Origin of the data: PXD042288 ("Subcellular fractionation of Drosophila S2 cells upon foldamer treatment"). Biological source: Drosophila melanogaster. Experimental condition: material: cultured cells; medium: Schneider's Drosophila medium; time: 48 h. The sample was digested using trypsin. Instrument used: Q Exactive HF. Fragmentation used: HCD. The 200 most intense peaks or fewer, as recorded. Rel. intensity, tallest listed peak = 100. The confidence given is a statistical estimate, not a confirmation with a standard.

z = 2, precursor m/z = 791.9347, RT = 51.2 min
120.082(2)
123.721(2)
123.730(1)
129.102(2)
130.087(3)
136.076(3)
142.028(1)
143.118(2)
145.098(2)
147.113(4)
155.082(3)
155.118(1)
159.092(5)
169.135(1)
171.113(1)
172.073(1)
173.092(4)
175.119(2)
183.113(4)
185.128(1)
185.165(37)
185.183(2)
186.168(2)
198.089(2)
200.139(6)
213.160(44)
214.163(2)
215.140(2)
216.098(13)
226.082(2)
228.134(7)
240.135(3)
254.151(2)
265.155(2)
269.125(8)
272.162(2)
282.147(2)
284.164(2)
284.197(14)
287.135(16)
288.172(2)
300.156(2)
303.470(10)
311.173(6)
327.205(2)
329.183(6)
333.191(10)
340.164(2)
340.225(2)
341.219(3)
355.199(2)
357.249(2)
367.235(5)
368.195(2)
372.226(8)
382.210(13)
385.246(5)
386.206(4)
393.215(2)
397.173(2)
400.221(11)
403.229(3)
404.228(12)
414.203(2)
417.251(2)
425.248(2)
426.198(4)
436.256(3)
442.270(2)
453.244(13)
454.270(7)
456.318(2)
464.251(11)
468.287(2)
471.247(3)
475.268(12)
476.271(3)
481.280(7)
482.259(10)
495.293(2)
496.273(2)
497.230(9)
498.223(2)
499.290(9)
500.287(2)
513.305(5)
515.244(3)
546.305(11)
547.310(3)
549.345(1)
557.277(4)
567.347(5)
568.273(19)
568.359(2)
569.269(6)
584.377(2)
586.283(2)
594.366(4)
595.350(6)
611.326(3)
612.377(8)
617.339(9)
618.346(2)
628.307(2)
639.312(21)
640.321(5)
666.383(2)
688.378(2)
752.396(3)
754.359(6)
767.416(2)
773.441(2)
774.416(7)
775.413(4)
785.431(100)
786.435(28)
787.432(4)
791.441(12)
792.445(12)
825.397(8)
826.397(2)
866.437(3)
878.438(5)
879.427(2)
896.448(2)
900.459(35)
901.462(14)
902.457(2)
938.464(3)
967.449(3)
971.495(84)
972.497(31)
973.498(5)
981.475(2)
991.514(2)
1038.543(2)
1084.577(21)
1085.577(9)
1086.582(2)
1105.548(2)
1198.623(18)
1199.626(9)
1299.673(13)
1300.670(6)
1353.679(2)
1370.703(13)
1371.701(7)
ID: LVATNIADPAAAAAWK - very strong, 99%
Calculated monoisotopic mass: 1581.8515 Da
Bond coverage: 14 of 15
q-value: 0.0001
Protein: Vinculin (Vinc, O46037)
Protein positions: 689-704
Organism: Drosophila melanogaster
Order taken from the database: L1-V2
Annotated peaks:
y8 785.43
y10 971.50
b2 213.16
a2 185.17
y9 900.46
y10 M+1 972.50
y8 M+1 786.44
y11 1084.58
y12 1198.62
internal-ATN 287.14
b3 284.20
y9 M+1 901.46
y14 1370.70
y13 1299.67
internal-PAAAAA 453.24
internal-PAAAA 382.21
internal-TN 216.10
y3 404.23
y4 475.27
y5 546.31
internal-ATNI 400.22
b5-NH3 482.26
y2 333.19
y6 617.34
b5 499.29
y11 M+1 1085.58
y12 M+1 1199.63
internal-ATN-H2O 269.13
b6 612.38
y14 M+1 1371.70
b5-H2O 481.28
internal-NI 228.13
internal-NI-CO 200.14
internal-PAAA 311.17
y13 M+1 1300.67
internal-TNI 329.18
b6-NH3 595.35
b4 385.25
y10 M+2 973.50
imm. W 159.09
b4-H2O 367.24
internal-AT 173.09
y8 M+2 787.43
y1 147.11
internal-VATN 386.21
b6-H2O 594.37
internal-PAA 240.14
y1-NH3 130.09
y5 M+1 547.31
internal-AT-H2O 155.08
y4 M+1 476.27
y8++ 393.22
b2 M+1 214.16
a6 584.38
internal-VAT-H2O 254.15
y7 688.38
y6 M+1 618.35
a4 357.25
y14-NH3 1353.68
internal-AT-CO 145.10
a2 M+1 186.17
y9 M+2 902.46
y11 M+2 1086.58
internal-VAT 272.16
internal-IAD 300.16
b7-NH3 666.38
y1-H2O 129.10
internal-TN-H2O 198.09
internal-VA-CO 143.12
internal-IA 185.13
internal-VA 171.11